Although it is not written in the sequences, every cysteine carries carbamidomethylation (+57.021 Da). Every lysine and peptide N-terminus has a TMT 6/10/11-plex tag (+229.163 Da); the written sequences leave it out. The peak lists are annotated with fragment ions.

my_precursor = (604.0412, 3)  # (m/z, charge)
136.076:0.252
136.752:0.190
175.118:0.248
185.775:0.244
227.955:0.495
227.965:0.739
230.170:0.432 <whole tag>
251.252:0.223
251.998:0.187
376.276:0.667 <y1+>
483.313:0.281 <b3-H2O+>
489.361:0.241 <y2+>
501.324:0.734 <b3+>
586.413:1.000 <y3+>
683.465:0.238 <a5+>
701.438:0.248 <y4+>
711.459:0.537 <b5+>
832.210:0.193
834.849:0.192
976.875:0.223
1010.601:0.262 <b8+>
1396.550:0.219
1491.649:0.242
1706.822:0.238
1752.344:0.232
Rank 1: AVTPLLADVDPLK
Certainty: secure
Alternative assignments: -
Modifications: only the fixed ones; Matched intensity: 53%; Cleavages seen: 7 of 12; Precursor neutral mass: 1809.102 Da

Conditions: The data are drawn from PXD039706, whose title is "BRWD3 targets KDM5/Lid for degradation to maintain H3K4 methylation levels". The sample was obtained from Drosophila melanogaster. Sample conditions: material: embryos; time: 18-24 h after egg laying; extract: anti-HA immunoprecipitation; mixed conditions: BRWD3-HA IP and Oregon-R control IP, 3 replicates each. Proteins were subjected to digestion with trypsin. The instrument in this experiment was Orbitrap Fusion; ions were fragmented by HCD.